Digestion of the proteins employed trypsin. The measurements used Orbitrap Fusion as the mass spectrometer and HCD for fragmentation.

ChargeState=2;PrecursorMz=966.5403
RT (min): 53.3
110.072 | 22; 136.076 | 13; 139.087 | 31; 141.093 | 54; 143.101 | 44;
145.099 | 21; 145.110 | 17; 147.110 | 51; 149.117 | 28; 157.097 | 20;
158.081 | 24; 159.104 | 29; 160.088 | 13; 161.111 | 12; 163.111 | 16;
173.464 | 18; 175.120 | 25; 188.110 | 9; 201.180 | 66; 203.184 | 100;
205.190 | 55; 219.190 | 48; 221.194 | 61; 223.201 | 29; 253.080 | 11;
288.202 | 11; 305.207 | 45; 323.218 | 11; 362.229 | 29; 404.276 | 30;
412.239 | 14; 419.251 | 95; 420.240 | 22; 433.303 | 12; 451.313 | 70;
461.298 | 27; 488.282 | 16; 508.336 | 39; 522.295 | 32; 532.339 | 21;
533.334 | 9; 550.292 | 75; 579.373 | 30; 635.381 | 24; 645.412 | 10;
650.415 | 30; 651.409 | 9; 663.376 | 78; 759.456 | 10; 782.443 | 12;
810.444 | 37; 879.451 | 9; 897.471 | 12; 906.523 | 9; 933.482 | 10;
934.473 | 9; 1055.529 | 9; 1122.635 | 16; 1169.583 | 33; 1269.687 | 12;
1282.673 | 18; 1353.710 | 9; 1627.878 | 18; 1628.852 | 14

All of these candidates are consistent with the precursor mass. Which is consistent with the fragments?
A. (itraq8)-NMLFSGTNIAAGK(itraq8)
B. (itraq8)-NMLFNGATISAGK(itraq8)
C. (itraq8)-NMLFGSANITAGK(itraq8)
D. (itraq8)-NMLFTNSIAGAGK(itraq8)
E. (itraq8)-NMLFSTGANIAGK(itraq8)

Candidate A. Matches among the b and y ions: 15 for A, 10 for B, 10 for C, 10 for D and 12 for E.

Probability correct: 0.99
Marked peaks: 451.31 is y1+, 508.34 is y2+, 579.37 is y3+, 650.42 is y4+, 1122.64 is y9+, 1269.69 is y10+, 419.25 is b1+, 550.29 is b2+, 663.38 is b3+, 810.44 is b4+, 897.47 is b5+, 1055.53 is b7+, 1169.58 is b8+, 1282.67 is b9+, 1353.71 is b10+, 433.30 is y1-H2O+, 879.45 is b5-H2O+, 522.30 is a2+, 635.38 is a3+, 782.44 is a4+